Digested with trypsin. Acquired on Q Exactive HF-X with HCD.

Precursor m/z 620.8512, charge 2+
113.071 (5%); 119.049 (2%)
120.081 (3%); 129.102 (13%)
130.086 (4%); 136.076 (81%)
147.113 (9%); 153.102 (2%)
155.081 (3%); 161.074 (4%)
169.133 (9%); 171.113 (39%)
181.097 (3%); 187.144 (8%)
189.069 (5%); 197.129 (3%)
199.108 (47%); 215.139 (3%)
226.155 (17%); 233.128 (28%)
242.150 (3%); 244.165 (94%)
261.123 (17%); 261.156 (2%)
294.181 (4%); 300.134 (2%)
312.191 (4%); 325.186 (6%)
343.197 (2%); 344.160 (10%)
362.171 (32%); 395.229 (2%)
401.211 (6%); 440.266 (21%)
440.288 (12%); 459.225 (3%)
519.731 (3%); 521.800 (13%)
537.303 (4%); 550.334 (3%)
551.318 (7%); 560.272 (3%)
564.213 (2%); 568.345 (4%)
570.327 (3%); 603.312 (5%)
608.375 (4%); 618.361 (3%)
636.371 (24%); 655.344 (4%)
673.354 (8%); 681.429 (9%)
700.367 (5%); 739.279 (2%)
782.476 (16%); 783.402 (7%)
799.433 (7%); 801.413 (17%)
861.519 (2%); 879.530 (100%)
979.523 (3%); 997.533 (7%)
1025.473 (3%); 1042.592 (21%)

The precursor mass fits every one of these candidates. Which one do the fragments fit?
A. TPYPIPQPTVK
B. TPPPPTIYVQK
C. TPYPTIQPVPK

Option C: TPYPTIQPVPK. b and y ions that find a matching peak: 10 for A, 6 for B and 18 for C.

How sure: secure
Identified fragments: 129.102 (y1-H2O) | 130.086 (y1-NH3) | 136.076 (Imm-Y) | 147.113 (y1) | 169.133 (int(PV-CO)) | 171.113 (a2) | 181.097 (b2-H2O) | 187.144 (int(TI-CO)) | 197.129 (int(PV)) | 199.108 (b2) | 215.139 (int(TI)) | 226.155 (y2-H2O) | 233.128 (int(PY-CO)) | 242.150 (int(IQ)) | 244.165 (y2) | 261.123 (int(PY)) | 294.181 (int(PVP)) | 312.191 (int(PTI)) | 325.186 (int(QPV)) | 343.197 (int(TIQ)) | 344.160 (b3-H2O) | 362.171 (b3) | 440.266 (y8++) | 440.288 (y4) | 459.225 (b4) | 521.800 (y9++) | 537.303 (int(PTIQP)) | 551.318 (y5-NH3) | 560.272 (b5) | 568.345 (y5) | 570.327 (y10++) | 636.371 (int(PTIQPV)) | 655.344 (b6-H2O) | 673.354 (b6) | 681.429 (y6) | 700.367 (int(PYPTIQ)) | 782.476 (y7) | 783.402 (b7-H2O) | 801.413 (b7) | 861.519 (y8-H2O) | 879.530 (y8) | 979.523 (b9-H2O) | 997.533 (b9) | 1042.592 (y9)